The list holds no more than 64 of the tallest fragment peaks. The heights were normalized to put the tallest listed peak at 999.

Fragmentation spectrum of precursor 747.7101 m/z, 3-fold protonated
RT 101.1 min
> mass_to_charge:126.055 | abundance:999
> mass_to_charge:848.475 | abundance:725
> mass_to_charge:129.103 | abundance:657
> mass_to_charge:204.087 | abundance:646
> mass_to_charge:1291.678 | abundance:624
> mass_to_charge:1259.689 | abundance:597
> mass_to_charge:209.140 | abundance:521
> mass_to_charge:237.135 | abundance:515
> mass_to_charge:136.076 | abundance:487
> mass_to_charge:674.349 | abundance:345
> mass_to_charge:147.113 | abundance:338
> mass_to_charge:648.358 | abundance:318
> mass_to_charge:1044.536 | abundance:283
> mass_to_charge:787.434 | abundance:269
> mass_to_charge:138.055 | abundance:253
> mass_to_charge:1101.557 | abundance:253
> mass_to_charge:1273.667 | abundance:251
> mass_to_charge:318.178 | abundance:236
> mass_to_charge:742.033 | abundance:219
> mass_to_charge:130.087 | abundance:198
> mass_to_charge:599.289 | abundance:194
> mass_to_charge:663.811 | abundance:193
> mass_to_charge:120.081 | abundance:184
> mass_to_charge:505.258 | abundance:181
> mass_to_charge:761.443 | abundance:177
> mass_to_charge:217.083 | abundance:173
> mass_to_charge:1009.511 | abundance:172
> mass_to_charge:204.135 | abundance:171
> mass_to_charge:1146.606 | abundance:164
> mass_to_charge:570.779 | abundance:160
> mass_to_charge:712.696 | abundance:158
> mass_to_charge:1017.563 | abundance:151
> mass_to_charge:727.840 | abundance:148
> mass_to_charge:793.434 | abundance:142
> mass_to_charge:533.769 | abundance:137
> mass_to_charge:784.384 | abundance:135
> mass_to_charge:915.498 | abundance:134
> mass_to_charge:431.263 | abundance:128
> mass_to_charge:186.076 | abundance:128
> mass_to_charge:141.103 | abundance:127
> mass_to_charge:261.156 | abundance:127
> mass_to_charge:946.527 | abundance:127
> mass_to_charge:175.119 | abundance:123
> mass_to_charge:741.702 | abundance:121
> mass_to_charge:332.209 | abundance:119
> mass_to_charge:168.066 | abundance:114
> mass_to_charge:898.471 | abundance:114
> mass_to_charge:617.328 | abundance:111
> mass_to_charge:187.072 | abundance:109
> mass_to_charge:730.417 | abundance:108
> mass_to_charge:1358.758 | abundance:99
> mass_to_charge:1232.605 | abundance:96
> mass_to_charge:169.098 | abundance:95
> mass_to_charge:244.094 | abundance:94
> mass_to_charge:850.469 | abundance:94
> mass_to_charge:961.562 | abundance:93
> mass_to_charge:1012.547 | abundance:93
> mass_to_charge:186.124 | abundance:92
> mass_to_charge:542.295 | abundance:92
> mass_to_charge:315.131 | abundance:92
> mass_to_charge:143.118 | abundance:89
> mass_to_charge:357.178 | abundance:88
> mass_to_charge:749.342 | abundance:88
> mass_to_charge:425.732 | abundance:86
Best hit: KKHNDAVSEMGEQLDQLNK[Carbamidomethyl] (50%)
Assignments:
- 204.135: y1
- 318.178: y2
- 431.263: y3
- 674.349: y5
- 787.434: y6
- 915.498: y7
- 1044.536: y8
- 1101.557: y9
- 1232.605: y10
- 129.103: b2(2+)
- 793.434: b7
- 1009.511: b9
- 505.258: b9(2+)
- 570.779: b10(2+)
- 599.289: b11(2+)
- 663.811: b12(2+)
- 727.840: b13(2+)
- 784.384: b14(2+)
- 186.124: y1-18
- 542.295: y4-17
- 898.471: y7-17
- 741.702: precursor-18(3+)
- 742.033: precursor-17(3+)
- 315.131: internal GEQ
- 357.178: internal QLD

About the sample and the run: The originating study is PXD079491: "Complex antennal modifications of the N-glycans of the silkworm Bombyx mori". Sample from Bombyx mori. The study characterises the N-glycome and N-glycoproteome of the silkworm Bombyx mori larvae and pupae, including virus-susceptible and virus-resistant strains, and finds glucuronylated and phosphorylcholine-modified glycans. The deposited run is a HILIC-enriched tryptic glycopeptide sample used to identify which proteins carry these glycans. Recorded for this sample: extract: HILIC glycopeptide enrichment, trypsin in-solution digest. Enzyme used for proteolysis: trypsin. Which instrument and fragmentation? Q Exactive HF and HCD.